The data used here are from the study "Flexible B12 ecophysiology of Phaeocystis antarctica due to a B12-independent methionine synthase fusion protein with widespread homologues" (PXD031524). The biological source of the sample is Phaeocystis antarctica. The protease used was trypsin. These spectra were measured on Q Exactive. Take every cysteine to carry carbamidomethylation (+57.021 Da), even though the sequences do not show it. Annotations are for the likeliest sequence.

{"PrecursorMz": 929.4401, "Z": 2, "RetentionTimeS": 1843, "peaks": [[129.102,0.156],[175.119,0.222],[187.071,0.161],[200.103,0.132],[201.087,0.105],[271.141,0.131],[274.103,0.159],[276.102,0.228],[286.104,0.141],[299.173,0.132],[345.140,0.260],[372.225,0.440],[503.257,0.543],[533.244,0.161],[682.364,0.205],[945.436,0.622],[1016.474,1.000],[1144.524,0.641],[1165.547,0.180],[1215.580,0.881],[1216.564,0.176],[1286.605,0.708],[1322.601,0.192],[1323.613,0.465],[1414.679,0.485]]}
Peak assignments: 175.119 = y1, 187.071 = internal GE, 200.103 = internal QA, 271.141 = internal QAA, 274.103 = internal SGE, 299.173 = internal VQA, 345.140 = b4, 503.257 = y4, 945.436 = y8, 1016.474 = y9, 1144.524 = y10, 1215.580 = y11, 1286.605 = y12, 1414.679 = y13
Best candidate: ASGEVQAAQAAQQDAQER (99%)
Calculated monoisotopic mass: 1856.8613 Da | Mass error: +2.3 ppm | Bond coverage: 9 of 17 | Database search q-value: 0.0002 | Source protein: Uncharacterized protein (PANT1444_LOCUS17960, A0A7S0NC65) | Protein's organism: Phaeocystis antarctica | Neutral mass: 1856.866 Da | Residues the ladder does not order: A1-E4, A11-D14, A15-E17